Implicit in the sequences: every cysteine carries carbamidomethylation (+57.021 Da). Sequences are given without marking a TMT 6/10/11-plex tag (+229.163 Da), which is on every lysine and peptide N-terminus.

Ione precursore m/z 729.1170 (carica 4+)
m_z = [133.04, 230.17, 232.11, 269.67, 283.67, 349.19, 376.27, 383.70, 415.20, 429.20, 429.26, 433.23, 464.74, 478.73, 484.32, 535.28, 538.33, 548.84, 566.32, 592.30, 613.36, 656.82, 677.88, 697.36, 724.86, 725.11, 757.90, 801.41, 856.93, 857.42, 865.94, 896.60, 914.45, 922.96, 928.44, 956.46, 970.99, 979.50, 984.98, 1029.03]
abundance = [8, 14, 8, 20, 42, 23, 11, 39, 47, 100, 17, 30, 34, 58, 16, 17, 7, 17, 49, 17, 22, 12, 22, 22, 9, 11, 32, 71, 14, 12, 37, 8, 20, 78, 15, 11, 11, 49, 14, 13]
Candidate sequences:
* QAHMCVLNESCEEEAYKK - confident
Molecular formula: C115[13C]12H204N29[15N]3O39S3 | Calculated mass: 2912.4439 Da | Explained intensity: 80% | Backbone bonds with an ion: 15 of 17 | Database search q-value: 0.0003 | From protein: 40S ribosomal protein S12 (CTHT_0070080, G0SHH9) | Location: 58-75 | Species: Chaetomium thermophilum | Measured neutral mass: 2912.439 Da | Order not fixed by the main ion series: Q1-A2, Y16-K17
Peak assignments: 376.27 is y1 +K, 896.60 is y3 +YK, 484.32 is y4++ +A, 548.84 is y5++ +E, 613.36 is y6++ +E, 677.88 is y7++ +E, 757.90 is y8++ +C, 801.41 is y9++ +S, 865.94 is y10++ +E, 922.96 is y11++ +N, 979.50 is y12++ +L, 1029.03 is y13++ +V, 429.26 is b2 +QA, 566.32 is b3 +H, 283.67 is b3++, 697.36 is b4 +M, 349.19 is b4++, 429.20 is b5++ +C, 956.46 is b6 +V, 478.73 is b6++, 535.28 is b7++ +L, 592.30 is b8++ +N, 656.82 is b9++ +E, 856.93 is y10-H2O++, 857.42 is y10-NH3++, 914.45 is y11-NH3++, 970.99 is y12-NH3++, 538.33 is a3, 724.86 is precursor-NH3++++, 133.04 is imm C(cam), 230.17 is intact tag, 725.11 is precursor-NH3++++ M+1

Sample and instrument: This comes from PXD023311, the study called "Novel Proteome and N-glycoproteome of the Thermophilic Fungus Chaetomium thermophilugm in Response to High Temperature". Organism of origin: Thermochaetoides thermophila. Sample conditions: strain: CGMCC 3.17990; material: mycelium; medium: CCM medium; time: 3 days growth; temperature: 30, 50 and 55 °C mixed in one TMT set; fraction: 11. Protein digestion was performed with trypsin. These are HCD spectra acquired on Q Exactive Plus.